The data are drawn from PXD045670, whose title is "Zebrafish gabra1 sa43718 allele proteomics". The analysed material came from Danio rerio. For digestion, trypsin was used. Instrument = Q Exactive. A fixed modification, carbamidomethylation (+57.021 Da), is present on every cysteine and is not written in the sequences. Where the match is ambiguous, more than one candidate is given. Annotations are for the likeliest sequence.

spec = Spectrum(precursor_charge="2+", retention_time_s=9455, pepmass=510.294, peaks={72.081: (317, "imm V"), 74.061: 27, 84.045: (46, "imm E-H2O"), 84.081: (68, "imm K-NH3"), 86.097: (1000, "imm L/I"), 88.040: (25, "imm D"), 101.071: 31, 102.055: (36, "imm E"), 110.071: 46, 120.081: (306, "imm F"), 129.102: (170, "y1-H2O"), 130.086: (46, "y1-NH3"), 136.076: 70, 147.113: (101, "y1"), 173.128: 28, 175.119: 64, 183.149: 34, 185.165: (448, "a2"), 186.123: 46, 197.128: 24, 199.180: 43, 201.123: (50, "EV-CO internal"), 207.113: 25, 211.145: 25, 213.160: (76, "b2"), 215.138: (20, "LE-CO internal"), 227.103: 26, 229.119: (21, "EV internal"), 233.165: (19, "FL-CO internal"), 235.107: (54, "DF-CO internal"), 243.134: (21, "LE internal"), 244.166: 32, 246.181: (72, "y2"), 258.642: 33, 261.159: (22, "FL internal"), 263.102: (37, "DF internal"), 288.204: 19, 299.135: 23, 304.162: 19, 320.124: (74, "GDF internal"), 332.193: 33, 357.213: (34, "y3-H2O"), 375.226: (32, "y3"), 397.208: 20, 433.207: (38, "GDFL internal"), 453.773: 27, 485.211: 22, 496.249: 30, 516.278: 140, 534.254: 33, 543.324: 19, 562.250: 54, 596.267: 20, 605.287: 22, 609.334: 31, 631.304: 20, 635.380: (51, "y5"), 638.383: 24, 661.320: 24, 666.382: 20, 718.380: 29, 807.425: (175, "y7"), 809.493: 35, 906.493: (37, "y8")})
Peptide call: LVGDFLEVK (0.99)
Mods: none | Formula: C48H78N10O14 | Calculated mass: 1018.5699 Da | Matched intensity: 74% | Source protein: Lysine--tRNA ligase isoform X1 (kars1, A0AC58FXH6) | Location: 460-468 | Order not shown by the fragments: G3-D4, F5-L6
Likely co-fragmented peptide: LKIPEGLFDPSNAK [z=3] - y3 332.193, y5 516.278, y6 631.304, b6 638.383